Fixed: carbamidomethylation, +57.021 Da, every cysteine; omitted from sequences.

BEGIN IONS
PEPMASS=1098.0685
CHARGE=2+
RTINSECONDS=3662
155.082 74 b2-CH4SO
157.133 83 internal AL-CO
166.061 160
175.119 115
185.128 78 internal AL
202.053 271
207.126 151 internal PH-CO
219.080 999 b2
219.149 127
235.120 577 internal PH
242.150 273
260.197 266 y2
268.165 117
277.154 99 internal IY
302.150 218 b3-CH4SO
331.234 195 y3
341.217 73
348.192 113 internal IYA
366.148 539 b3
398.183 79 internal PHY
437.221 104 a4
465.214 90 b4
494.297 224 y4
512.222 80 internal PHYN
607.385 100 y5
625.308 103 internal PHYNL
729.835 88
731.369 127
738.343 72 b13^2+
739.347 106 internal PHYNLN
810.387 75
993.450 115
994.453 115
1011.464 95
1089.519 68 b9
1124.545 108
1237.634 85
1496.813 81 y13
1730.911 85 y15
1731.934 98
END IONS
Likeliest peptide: AM[Oxidation]FVPHYNLNANSIIYALK
Confidence: weak, 50%
Other candidates: AM[Oxidation]FVPHYNLNANSILYALK [weak, 50%]
Mass alone cannot separate the I and L versions.

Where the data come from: Peptides were generated by digestion with trypsin. Fragment ions were generated by HCD.